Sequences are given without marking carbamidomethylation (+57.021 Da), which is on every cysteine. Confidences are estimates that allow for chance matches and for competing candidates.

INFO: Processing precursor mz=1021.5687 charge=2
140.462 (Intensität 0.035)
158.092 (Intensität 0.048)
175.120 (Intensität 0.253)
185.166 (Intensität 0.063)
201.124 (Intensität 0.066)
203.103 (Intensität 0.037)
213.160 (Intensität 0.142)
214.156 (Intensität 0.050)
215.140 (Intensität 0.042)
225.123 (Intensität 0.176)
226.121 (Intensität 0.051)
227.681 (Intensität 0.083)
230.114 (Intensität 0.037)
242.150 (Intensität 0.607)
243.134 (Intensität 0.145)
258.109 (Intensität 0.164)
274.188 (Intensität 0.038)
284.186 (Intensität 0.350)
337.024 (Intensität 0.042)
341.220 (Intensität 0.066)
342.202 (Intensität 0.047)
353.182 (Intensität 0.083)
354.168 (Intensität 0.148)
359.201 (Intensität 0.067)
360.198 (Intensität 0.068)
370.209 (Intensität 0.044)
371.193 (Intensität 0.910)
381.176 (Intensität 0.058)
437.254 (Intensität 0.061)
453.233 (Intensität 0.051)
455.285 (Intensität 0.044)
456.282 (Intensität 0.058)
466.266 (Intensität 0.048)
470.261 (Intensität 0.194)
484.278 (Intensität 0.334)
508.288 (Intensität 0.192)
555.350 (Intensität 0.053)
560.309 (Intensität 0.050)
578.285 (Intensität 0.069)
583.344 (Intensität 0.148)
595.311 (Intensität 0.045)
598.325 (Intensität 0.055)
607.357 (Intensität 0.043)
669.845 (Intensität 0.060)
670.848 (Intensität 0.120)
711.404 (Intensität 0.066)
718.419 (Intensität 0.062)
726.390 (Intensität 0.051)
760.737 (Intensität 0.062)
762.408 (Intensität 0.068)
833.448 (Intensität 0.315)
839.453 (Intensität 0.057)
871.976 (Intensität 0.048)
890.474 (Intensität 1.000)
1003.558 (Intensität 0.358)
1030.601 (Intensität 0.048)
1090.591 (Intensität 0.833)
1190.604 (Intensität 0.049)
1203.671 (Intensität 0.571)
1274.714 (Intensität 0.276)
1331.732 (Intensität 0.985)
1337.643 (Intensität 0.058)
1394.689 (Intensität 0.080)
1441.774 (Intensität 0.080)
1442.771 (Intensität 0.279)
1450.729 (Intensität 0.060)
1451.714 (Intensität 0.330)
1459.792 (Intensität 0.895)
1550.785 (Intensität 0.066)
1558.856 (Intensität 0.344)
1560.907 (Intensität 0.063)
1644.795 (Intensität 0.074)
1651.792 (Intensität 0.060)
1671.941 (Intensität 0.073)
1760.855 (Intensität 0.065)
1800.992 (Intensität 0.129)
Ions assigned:
- 158.09: y1-NH3
- 175.12: y1
- 185.17: internal-LV-CO
- 201.12: internal-LS
- 213.16: internal-LV
- 214.16: a2
- 215.14: internal-EL-CO
- 225.12: b2-NH3
- 230.11: internal-QE-CO
- 242.15: b2
- 243.13: internal-EL
- 258.11: internal-QE
- 274.19: y2
- 341.22: internal-LVQ
- 342.20: internal-ELV
- 353.18: b3-H2O
- 354.17: b3-NH3
- 370.21: internal-QGAL
- 371.19: b3
- 437.25: y3
- 456.28: a4
- 466.27: b4-H2O
- 470.26: internal-QELV
- 484.28: b4
- 508.29: y4
- 555.35: a5
- 583.34: b5
- 607.36: y5
- 711.40: b6
- 833.45: y7
- 839.45: b8
- 890.47: y8
- 1003.56: y9
- 1090.59: y10
- 1203.67: y11
- 1274.71: y12
- 1331.73: y13
- 1441.77: y14-H2O
- 1442.77: y14-NH3
- 1459.79: y14
- 1558.86: y15
- 1671.94: y16
- 1800.99: y17
Matches:
1. LQELVQGALSLGPEVAYVR - 99%
Formula: C92H152N24O28; Mass error: +1.0 ppm; Share of listed intensity explained: 81%; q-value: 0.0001; Source protein: Methyl accepting chemotaxis protein (mcp, Q1D8X3); Position in protein: 88-106; Measured neutral mass: 2041.123 Da; Residues the ladder does not order: L1-Q2, P13-E14

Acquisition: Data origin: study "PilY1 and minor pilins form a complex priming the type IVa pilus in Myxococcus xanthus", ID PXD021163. The sample analysed here came from Myxococcus xanthus DK 1622. Recorded for this sample: strain: DK1622 derivative. Digestion protease: trypsin. Spectra were acquired on Q Exactive.